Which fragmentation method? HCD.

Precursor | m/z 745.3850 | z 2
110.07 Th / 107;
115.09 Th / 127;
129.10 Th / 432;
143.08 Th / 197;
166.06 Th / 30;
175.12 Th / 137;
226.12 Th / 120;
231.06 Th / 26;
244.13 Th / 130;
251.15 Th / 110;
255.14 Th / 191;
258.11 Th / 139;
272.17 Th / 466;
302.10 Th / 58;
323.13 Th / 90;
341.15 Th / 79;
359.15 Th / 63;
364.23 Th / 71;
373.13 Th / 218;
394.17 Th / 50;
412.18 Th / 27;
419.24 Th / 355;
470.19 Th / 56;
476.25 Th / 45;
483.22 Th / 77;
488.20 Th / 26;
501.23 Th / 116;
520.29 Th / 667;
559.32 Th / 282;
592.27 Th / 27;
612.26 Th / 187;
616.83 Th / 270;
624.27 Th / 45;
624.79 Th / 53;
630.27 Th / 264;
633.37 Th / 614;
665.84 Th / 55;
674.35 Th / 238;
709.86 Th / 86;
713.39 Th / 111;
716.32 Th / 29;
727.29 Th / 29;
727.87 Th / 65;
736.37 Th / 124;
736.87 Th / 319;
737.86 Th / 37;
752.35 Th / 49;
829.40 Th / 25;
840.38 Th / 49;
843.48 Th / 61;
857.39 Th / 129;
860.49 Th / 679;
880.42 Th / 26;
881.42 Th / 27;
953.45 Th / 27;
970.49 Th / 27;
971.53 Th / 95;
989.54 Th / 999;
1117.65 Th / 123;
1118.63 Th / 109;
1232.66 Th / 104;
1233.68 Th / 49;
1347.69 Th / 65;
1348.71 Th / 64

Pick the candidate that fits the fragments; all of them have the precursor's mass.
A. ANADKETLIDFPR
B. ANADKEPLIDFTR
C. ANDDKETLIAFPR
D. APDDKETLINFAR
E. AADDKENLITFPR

Choice E, AADDKENLITFPR.

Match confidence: very high
Interpreted peaks:
y_1 175.12
y_2 272.17
y_3 419.24
y_4 520.29
y_5 633.37
y_7 860.49
y_8 989.54
y_9(2+) 559.32
y_10 1232.66
y_10(2+) 616.83
y_11 1347.69
y_11(2+) 674.35
y_12(2+) 709.86
b_2 143.08
b_3 258.11
b_4 373.13
b_5 501.23
b_6 630.27
b_8 857.39
b_9 970.49
y_2-NH3 255.14
y_8-H2O 971.53
b_5-H2O 483.22
b_6-H2O 612.26
b_7-NH3 727.29
b_9-NH3 953.45
a_2 115.09
a_8 829.40
prec-H2O(2+) 736.37
prec-NH3(2+) 736.87
internal DD 231.06
internal DK 244.13
internal ADD 302.10
internal DDK 359.15
internal DDKE 488.20